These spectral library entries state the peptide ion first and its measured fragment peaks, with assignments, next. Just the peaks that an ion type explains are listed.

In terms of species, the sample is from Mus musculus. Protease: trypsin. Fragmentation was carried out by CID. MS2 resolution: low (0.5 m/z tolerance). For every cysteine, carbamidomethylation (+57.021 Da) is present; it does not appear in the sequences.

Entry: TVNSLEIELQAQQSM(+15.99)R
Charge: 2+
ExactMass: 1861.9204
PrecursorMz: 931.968
mz_array: [409.3, 537.3, 626.3, 648.3, 665.3, 666.2, 719.3, 736.3, 737.5, 740.5, 831.9, 864.4, 865.4, 868.4, 881.5, 886.3, 960.5, 977.6, 981.5, 999.5, 1106.5, 1107.6, 1109.6, 1127.6, 1180.6, 1198.7, 1199.6, 1326.6, 1327.6, 1348.7, 1349.7, 1454.8]
intensity_array: [32, 25, 17, 11, 49, 11, 15, 100, 18, 15, 12, 78, 15, 18, 43, 11, 9, 32, 25, 29, 38, 10, 13, 28, 15, 33, 24, 16, 10, 32, 21, 46]
annotation: ["y3", "y4", "b6-H2O", "y5-NH3", "y5", "y5 M+1", "y6-NH3", "y6", "y6 M+1", "b7-NH3", "y14 2+", "y7", "y7 M+1", "b8-H2O", "y15 2+", "b8", "y8-NH3", "y8", "b9-H2O", "b9", "y9", "y9 M+1", "b10-H2O", "b10", "b11-H2O", "b11", "b11 M+1", "b12", "b12 M+1", "y11", "y11 M+1", "b13"]
Posterior probability: 0.99